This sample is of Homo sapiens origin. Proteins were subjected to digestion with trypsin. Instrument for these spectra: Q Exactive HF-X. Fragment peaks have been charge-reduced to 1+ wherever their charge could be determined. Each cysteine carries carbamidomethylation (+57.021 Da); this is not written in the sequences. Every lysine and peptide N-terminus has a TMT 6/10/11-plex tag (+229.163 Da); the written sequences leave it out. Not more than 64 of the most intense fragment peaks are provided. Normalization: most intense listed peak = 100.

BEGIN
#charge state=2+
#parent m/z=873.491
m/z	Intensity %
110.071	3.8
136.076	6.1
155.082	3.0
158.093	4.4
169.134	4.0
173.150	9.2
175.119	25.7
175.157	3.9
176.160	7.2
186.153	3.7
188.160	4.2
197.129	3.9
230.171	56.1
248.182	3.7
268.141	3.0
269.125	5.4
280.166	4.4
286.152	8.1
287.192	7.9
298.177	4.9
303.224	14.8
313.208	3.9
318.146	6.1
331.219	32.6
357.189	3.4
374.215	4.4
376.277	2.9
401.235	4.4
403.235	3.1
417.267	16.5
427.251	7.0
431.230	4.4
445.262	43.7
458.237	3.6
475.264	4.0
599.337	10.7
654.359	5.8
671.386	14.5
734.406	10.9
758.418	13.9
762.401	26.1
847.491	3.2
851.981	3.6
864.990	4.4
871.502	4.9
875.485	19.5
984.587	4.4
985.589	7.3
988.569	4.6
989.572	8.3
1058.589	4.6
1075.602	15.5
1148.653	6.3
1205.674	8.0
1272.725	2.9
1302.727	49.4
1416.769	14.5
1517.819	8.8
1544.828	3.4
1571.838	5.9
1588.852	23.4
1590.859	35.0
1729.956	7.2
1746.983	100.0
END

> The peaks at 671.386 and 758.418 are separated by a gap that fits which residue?
The separation is 87.032, consistent with serine (S) at residue mass 87.032.

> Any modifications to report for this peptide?
No modifications to list.

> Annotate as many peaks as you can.
175.119 -> y1 +R, 374.215 -> y3 +AQ, 475.264 -> y4 +T, 671.386 -> y6 +PV, 758.418 -> y7 +S, 871.502 -> y8 +L, 984.587 -> y9 +L, 331.219 -> b1 +T, 445.262 -> b2 +N, 599.337 -> b4 +PG, 762.401 -> b5 +Y, 875.485 -> b6 +L, 988.569 -> b7 +L, 1075.602 -> b8 +S, 158.093 -> y1-NH3, 286.152 -> y2-NH3, 357.189 -> y3-NH3, 458.237 -> y4-NH3, 654.359 -> y6-NH3, 427.251 -> b2-H2O, 303.224 -> a1, 417.267 -> a2, 734.406 -> a5, 847.491 -> a6, 155.082 -> internal PG, 169.134 -> internal PV-CO, 197.129 -> internal PV, 269.125 -> internal NPG, 280.166 -> internal LSP-H2O, 298.177 -> internal LSP, 318.146 -> internal PGY, 431.230 -> internal PGYL, 136.076 -> Imm-Y, 230.171 -> whole tag

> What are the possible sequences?
TNPGYLLSPVTAQR (99%)

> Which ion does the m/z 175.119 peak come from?
m/z 175.119 represents y1, namely the last residue (R), charge 1+.

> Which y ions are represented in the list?
y1, y3, y4, y6, y7, y8 and y9.

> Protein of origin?
Phosphatidylinositol 4-phosphate 3-kinase C2 domain-containing subunit alpha (PIK3C2A, O00443), residues 402 to 415.

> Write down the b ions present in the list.
b1, b2, b4, b5, b6, b7 and b8.